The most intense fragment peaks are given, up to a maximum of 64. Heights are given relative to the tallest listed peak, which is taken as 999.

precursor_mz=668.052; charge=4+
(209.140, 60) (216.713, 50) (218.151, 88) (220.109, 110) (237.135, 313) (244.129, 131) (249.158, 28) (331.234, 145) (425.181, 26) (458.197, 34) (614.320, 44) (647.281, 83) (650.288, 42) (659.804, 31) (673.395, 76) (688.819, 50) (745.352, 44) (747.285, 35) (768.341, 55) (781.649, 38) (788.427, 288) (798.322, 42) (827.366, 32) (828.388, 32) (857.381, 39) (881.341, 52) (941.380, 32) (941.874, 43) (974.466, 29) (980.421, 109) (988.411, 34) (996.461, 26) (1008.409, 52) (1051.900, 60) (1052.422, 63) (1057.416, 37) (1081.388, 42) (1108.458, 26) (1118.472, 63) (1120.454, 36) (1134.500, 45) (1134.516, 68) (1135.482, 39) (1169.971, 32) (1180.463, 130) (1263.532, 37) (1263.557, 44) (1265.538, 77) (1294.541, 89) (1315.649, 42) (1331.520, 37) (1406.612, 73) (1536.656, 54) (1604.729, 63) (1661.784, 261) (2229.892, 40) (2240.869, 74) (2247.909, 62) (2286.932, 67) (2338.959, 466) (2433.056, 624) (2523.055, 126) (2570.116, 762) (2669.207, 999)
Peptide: VHKEC(cam)C(cam)H(cam)GDLLEC(cam)ADDRADLAK - 45%; VHK(cam)EC(cam)C(cam)HGDLLEC(cam)ADDRADLAK - 35%; VHKE(cam)C(cam)C(cam)HGDLLEC(cam)ADDRADLAK - 5%
Protein: Albumin (ALB, P02769)
Organism: Bos taurus
Neutral mass: 2668.179 Da
Annotation for the first candidate: 209.140 is a2 | 218.151 is y2 | 237.135 is b2 | 331.234 is y3 | 458.197 is int. ADDR | 647.281 is b10++ | 673.395 is y6 | 688.819 is y12++ | 768.341 is b12++ | 788.427 is y7 | 857.381 is y21+++ | 941.380 is b15++ | 941.874 is b15++ isotope | 980.421 is a7 | 1008.409 is b7 | 1134.516 is y10 | 1169.971 is b19++ | 1180.463 is b9 | 1263.557 is y11 | 1406.612 is b11 | 1604.729 is y14 | 1661.784 is y15 | 2286.932 is y19-H2O | 2338.959 is b19 | 2433.056 is y20 | 2523.055 is b21 | 2570.116 is y21

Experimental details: The biological source of the sample is Danio rerio. Sample conditions: material: regenerating mandible tissue. The digestion used trypsin. Mass spectrometer: Q Exactive HF. Note that fragments of known charge are reported as if singly charged.